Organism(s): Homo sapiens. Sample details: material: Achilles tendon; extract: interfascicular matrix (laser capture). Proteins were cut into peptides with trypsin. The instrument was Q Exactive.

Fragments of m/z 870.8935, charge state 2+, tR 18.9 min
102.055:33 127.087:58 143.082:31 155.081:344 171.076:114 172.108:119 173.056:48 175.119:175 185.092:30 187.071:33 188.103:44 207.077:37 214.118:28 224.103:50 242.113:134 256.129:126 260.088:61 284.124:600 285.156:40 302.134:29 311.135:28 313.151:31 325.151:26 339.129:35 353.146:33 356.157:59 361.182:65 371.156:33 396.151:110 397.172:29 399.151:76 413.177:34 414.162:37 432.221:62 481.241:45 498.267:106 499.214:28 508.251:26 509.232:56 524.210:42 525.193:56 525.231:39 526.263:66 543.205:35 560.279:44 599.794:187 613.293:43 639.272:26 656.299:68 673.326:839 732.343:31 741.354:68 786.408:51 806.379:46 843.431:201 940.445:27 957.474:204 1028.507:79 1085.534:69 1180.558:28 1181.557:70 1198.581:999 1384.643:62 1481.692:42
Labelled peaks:
y_1 +R	175.119
y_3 +GE	361.182
y_4 +A	432.221
y_6 +GA	560.279
y_7 +P[+15.9949]	673.326
y_8 +L	786.408
y_9 +G	843.431
y_10 +N	957.474
y_11 +A	1028.507
y_12 +G	1085.534
y_13 +P[+15.9949]	1198.581
y_13++	599.794
y_15 +GE	1384.643
y_16 +P	1481.692
y_16++	741.354
b_2 +DG	173.056
b_3 +S	260.088
b_5 +PG	414.162
b_6 +E	543.205
y_7-NH3	656.299
y_10-NH3	940.445
y_13-NH3	1181.557
y_16-H2O++	732.343
b_4-H2O	339.129
b_5-H2O	396.151
b_6-H2O	525.193
int. PG-CO	127.087
int. AA	143.082
int. PG	155.081
int. P[+15.9949]G	171.076
int. SP	185.092
int. GE	187.071
int. GSP-H2O	224.103
int. GSP	242.113
int. PGE	284.124
int. NGL	285.156
int. P[+15.9949]GAA	313.151
int. P[+15.9949]GAN	356.157
int. SPGE	371.156
int. PGEP[+15.9949]	397.172
int. P[+15.9949]GANG	413.177
int. P[+15.9949]GAAGE	499.214
int. PGEP[+15.9949]GA	525.231
int. P[+15.9949]GANGL	526.263
imm. E	102.055
Peptide call: DGSPGEP[+15.9949]GANGLP[+15.9949]GAAGER
Posterior probability: 90%
Modifications: oxidation on P7 and oxidation on P13
Matched intensity: 85%
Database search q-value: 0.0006
Species: Homo sapiens
Measured neutral mass: 1739.772 Da
Residues the ladder does not order: D1-G2, G14-A15, G17-E18